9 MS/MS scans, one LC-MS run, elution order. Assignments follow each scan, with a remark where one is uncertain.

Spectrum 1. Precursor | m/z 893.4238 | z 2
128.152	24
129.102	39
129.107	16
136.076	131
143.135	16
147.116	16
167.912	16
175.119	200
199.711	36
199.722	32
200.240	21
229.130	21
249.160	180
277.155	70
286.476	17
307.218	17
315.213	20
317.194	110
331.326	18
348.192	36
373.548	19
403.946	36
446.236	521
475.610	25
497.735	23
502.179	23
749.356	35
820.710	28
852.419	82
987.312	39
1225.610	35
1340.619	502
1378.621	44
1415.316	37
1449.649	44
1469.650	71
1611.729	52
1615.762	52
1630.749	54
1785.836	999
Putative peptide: YIAEDADRKYDEAAR (probable, 90%)
Chemical formula: C76H116N22O28 | Monoisotopic mass: 1784.8329 Da | Mass error: +0.1 ppm | Neutral mass: 1784.833 Da | Stretches of unproven order: Y1-I2, E4-R8, K9-D11
Peaks accounted for:
1785.84 prec
446.24 y4
1340.62 b11
175.12 y1
249.16 a2
136.08 Imm-Y
317.19 y3
852.42 y7
1469.65 b12
277.16 b2
1611.73 b14
348.19 b3
229.13 y2-NH3

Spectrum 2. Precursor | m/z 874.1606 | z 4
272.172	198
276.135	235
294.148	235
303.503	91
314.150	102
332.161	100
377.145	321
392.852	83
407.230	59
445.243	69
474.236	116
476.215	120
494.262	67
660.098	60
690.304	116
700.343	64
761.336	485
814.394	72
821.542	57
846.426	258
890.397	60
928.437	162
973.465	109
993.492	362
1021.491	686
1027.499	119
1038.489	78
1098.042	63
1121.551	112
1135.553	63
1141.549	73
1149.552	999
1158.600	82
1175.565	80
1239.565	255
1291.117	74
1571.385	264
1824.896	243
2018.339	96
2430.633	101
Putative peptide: FRC(cam)PEALFQPSFLGM(ox)EASGIHETTYNSIM(ox)K (probable, 90%)
Chemical formula: C154H233N39O48S3 | Monoisotopic mass: 3492.6152 Da | Mass error: -0.6 ppm | Neutral mass: 3492.613 Da | Stretches of unproven order: F1-E5, L7-F8, P10-I20, H21-E22, T23-N26, M29-K30
Peaks accounted for:
1149.55 b9
1021.49 b8
761.34 b6
993.49 a8
1239.57 y10
294.15 y2
276.14 y2-H2O
690.30 b5
1121.55 a9
973.47 y8
314.15 internal PSF-H2O
332.16 internal PSF
1175.57 y10-CH4SO
445.24 internal PSFL
494.26 y4
407.23 y3

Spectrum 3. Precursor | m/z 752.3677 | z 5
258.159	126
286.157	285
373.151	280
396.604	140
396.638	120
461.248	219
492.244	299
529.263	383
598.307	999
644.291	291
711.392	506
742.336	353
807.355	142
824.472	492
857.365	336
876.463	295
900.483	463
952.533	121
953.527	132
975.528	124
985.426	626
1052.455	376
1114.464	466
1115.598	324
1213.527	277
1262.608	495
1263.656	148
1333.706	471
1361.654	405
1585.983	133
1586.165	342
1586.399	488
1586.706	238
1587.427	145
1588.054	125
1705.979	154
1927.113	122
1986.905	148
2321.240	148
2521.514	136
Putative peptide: DGKEVDYSTGPIVWGEPGTNGQHAFYQLIHQGTR (probable, 90%)
Chemical formula: C167H245N47O53 | Monoisotopic mass: 3756.7921 Da | Mass error: +2.7 ppm | Source protein: Glucose-6-phosphate isomerase (G4VPH5) | Neutral mass: 3756.802 Da | Stretches of unproven order: D1-V5, S8-G10, P11-V13, W14-H23, A24-F25, Q31-R34
Peaks accounted for:
598.31 y5
711.39 y6
824.47 y7
1333.71 y11
1361.65 b13
529.26 b5
1052.46 b10
1115.60 y9
644.29 b6
286.16 internal VW
373.15 internal WGE
461.25 y4
807.36 b7
258.16 y2-H2O
952.53 y8

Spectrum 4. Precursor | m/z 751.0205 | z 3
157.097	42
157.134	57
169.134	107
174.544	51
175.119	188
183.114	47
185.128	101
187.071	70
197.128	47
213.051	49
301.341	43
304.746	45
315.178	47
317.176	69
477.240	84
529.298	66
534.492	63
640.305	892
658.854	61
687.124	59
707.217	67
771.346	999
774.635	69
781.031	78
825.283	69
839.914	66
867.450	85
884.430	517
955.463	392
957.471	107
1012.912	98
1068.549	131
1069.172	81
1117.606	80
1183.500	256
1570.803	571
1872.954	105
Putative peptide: VGSYNGQGSFGELALMYNTSR (probable, 90%)
Chemical formula: C97H147N27O33S | Monoisotopic mass: 2250.0375 Da | Mass error: +0.9 ppm | Source protein: cAMP-dependent protein kinase type II regulatory subunit (A0A3Q0KLT7) | Neutral mass: 2250.040 Da | Stretches of unproven order: V1-G2, S3-E12, N18-S20
Peaks accounted for:
771.35 y6
640.31 y5
884.43 y7
955.46 y8
1183.50 b12
175.12 y1
1068.55 y9
185.13 internal LA
477.24 y4
187.07 internal GE
157.13 internal LA-CO
157.10 b2

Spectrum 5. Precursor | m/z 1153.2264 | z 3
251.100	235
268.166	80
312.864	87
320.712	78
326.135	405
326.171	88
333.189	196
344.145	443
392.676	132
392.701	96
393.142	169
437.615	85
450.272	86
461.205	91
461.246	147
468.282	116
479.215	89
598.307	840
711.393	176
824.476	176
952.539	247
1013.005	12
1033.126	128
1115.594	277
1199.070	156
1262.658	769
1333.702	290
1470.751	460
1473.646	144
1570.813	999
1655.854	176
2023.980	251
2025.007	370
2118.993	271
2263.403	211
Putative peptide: EVDYSTGPIVWGEPGTNGQHAFYQLIHQGTR (probable, 90%)
Chemical formula: C155H225N43O48 | Monoisotopic mass: 3456.6487 Da | Mass error: +2.5 ppm | Source protein: Glucose-6-phosphate isomerase (G4VPH5) | Neutral mass: 3456.657 Da | Stretches of unproven order: E1-D3, Y4-V10, W11-E13, P14-N17, G18-Q19, G29-R31
Peaks accounted for:
598.31 y5
1262.66 y10
1470.75 y12
344.15 b3
326.14 b3-H2O
2025.01 y18
1333.70 y11
1115.59 y9
952.54 y8
333.19 y3
1655.85 y14
824.48 y7
711.39 y6
1199.07 y21++
461.25 y4
268.17 internal GPI
1013.01 y18++

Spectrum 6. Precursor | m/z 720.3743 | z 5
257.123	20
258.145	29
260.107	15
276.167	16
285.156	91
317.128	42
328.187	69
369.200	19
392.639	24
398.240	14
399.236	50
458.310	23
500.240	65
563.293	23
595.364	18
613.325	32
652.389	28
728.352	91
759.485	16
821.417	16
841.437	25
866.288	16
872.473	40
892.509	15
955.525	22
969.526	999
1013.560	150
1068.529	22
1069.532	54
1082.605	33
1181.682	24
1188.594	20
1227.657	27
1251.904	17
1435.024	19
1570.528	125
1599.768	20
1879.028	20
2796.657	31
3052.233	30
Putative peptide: VGKNPTDEQVKQYVMDTLNAGQVIPGYGHAVLR (probable, 90%)
Chemical formula: C158H253N45O49S | Monoisotopic mass: 3596.8410 Da | Mass error: -1.6 ppm | Source protein: Citrate synthase (A0A3Q0KVH9) | Neutral mass: 3596.835 Da | Stretches of unproven order: V1-N4, P5-V10, K11-Q22, G26-Y27, A30-R33
Peaks accounted for:
969.53 y9
285.16 internal GQV
399.24 b4
872.47 y8
1082.61 y10
652.39 y6
1181.68 y11
458.31 y4
1068.53 b10
257.12 internal AGQ
595.36 y5
398.24 internal GQVI

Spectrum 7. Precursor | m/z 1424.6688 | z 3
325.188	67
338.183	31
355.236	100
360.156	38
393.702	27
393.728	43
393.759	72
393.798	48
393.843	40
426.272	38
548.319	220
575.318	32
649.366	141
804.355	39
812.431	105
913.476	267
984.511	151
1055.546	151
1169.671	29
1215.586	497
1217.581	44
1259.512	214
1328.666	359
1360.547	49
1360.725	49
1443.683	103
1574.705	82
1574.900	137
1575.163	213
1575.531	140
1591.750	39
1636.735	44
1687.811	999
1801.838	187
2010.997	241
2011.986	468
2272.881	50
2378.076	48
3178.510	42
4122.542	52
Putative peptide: ILQAC(cam)ESVTPNEDSHTLSYDPLNPFDIC(cam)AATYTPIYR (probable, 90%)
Chemical formula: C188H283N47O63S2 | Monoisotopic mass: 4270.9827 Da | Mass error: +0.4 ppm | Source protein: Coatomer subunit alpha (A0A5K4F234) | Neutral mass: 4270.985 Da | Stretches of unproven order: I1-Q3, C5-D20, P21-L22, P24-F25, P34-I35, Y36-R37
Peaks accounted for:
1687.81 y14
1215.59 y10
2011.99 y17
1328.67 y11
913.48 y7
548.32 y4
1801.84 y15
1055.55 y9
984.51 y8
649.37 y5
812.43 y6
1443.68 y12
355.24 b3
325.19 y5++
426.27 b4
360.16 internal PFD
338.18 y2

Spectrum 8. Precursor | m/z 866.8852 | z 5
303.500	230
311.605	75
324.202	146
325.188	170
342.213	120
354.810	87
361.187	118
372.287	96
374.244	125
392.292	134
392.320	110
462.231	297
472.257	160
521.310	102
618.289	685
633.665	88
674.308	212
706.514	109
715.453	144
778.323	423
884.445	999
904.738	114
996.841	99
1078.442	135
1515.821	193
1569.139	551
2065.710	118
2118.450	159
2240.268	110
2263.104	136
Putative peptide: KNVFIIGATNRPDIIDGAILRPGRLDQLIYIPLPDEASR (uncertain, 60%)
Neutral mass: 4329.390 Da
Peaks accounted for:
884.45 y8
462.23 y4
674.31 y6
325.19 b3-NH3
472.26 b4-NH3
324.20 b3-H2O
715.45 b6
374.24 internal FII
342.21 b3
361.19 internal NVF

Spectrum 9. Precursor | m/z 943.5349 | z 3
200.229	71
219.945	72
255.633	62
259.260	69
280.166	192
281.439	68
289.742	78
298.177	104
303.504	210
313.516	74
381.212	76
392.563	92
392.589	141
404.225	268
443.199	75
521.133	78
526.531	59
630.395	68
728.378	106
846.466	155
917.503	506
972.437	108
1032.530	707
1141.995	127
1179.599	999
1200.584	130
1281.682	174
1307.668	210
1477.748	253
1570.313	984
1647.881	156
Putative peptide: VLPSITTEVLKAVVAQFDASELITQR (probable, 90%)
Chemical formula: C127H214N32O40 | Monoisotopic mass: 2827.5695 Da | Mass error: +4.7 ppm | Source protein: Prohibitin (A0A5K4FC32) | Neutral mass: 2827.583 Da | Stretches of unproven order: V1-K11, A12-A15, S20-E21, T24-R26
Peaks accounted for:
1179.60 y10
1032.53 y9
917.50 y8
404.23 y3
1307.67 y11
280.17 internal LPS-H2O
1647.88 y15
846.47 y7
298.18 internal LPS
630.40 y5

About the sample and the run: The sample was prepared from Schistosoma mansoni. Sample conditions: material: esophageal fragment; time: adult, 45 days after mouse infection. For digestion, trypsin was used.